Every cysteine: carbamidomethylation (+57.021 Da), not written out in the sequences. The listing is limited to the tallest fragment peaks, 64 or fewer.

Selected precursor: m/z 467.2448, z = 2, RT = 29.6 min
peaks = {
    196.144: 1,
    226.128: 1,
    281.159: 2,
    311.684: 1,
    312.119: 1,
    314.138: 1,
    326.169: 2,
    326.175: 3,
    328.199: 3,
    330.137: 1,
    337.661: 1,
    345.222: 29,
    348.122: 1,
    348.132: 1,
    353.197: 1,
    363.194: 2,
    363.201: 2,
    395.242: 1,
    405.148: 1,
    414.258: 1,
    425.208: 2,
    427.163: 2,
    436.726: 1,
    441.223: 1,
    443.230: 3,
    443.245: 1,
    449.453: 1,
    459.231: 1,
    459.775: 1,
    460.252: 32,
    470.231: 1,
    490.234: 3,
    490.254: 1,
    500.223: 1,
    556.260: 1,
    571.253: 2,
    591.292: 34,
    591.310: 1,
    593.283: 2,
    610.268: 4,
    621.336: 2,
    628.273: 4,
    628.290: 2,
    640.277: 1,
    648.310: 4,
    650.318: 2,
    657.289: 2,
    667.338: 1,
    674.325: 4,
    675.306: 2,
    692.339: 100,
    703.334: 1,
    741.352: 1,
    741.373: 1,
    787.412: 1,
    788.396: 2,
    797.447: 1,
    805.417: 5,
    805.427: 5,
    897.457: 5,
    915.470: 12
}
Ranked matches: {"QITMDGIR": "99%"}
Modifications: none | Theoretical neutral mass: 932.4750 Da | Precursor mass error: +0.1 ppm | Bonds covered: 5 of 7 | Neutral mass: 932.475 Da
Annotated peaks:
mz,ion
326.17,b3-NH3
328.20,y3-NH3
345.22,y3
348.12,TMD internal
443.23,y4-NH3
460.25,y4
571.25,b5-H2O
591.29,y5
628.27,b6-H2O
674.33,y6-H2O
675.31,y6-NH3
692.34,y6
741.35,b7-H2O
787.41,y7-H2O
788.40,y7-NH3
805.43,y7

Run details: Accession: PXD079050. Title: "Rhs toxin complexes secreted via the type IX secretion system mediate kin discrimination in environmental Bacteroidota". Origin (species): Chryseobacterium nematophagum. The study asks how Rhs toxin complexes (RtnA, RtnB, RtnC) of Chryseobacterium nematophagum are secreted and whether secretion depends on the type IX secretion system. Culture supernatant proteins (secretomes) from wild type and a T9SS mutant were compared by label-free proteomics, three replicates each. Recorded for this sample: material: culture supernatant (secreted proteins); time: overnight culture; extract: TCA precipitation. Protease: trypsin. Instrument of acquisition: timsTOF HT.